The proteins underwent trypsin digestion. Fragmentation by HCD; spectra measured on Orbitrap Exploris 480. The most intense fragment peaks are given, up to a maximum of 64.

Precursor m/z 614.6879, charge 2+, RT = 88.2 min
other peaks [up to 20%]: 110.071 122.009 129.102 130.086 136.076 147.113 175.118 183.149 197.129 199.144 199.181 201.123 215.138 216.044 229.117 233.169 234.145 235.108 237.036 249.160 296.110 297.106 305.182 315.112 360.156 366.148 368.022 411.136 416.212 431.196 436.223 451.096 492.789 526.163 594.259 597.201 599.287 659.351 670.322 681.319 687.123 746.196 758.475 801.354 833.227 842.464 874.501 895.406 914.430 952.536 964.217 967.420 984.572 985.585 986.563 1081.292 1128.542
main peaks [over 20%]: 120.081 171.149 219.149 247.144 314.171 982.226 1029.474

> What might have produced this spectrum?
FVC[+45.9877]SC[+45.9877]ADDC[+45.9877]K, high

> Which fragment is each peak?
y1 at 147.113 | y2 at 296.110 | y3 at 411.136 | y4 at 526.163 | y5 at 597.201 | y6 at 746.196 | y7 at 833.227 | y8 at 982.226 | y9 at 1081.292 | b2 at 247.144 | y1-H2O at 129.102 | y1-NH3 at 130.086 | y8-H2O at 964.217 | a2 at 219.149 | internal C[+45.9877]S at 237.036 | internal C[+45.9877]ADD at 451.096 | imm. F at 120.081

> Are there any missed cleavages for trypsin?
Missed cleavages: none.